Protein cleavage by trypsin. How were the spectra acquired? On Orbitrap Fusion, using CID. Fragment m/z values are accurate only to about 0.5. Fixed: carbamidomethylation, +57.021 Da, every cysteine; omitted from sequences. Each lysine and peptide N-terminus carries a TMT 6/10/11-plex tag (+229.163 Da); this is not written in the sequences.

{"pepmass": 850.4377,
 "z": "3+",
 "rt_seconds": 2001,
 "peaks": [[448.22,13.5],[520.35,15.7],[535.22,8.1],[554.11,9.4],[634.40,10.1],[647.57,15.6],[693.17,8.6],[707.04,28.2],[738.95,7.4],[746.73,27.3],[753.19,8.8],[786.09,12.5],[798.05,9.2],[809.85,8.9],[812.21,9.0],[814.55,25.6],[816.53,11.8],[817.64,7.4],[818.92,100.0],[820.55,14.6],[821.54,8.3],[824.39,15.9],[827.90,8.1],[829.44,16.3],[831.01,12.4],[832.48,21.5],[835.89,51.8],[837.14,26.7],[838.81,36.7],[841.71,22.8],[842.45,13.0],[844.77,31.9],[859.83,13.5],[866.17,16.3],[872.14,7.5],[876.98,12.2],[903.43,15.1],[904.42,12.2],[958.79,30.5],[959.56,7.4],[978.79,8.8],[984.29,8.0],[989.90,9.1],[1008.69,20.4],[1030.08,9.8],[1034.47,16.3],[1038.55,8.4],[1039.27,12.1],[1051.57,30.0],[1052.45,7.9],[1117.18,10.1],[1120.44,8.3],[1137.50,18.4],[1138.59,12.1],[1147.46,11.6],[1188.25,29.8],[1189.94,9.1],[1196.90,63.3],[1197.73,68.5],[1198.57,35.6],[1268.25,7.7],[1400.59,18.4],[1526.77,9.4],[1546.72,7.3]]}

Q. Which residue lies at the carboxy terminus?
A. Lysine, symbol K.

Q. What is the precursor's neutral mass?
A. Neutral mass: 2548.291 Da; formula: (m/z − 1.00728) × 3.

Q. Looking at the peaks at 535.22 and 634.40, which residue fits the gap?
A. Observed difference: 99.18. Matching residue: valine (V). Residue mass: 99.07.

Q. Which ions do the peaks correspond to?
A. 520.35 = y3, 903.43 = y7, 647.57 = y10++, 876.98 = y14++, 958.79 = y15++, 1051.57 = y17++, 1117.18 = y18++, 448.22 = b2, 535.22 = b3, 634.40 = b4, 707.04 = b10++, 824.39 = b12++, 746.73 = y12++ or b11-H2O++, 1137.50 = y9 or b8-H2O, 844.77 = p-H2O+++

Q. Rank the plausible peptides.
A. SMSVYCTPTRPHPTGQGSK - 0.99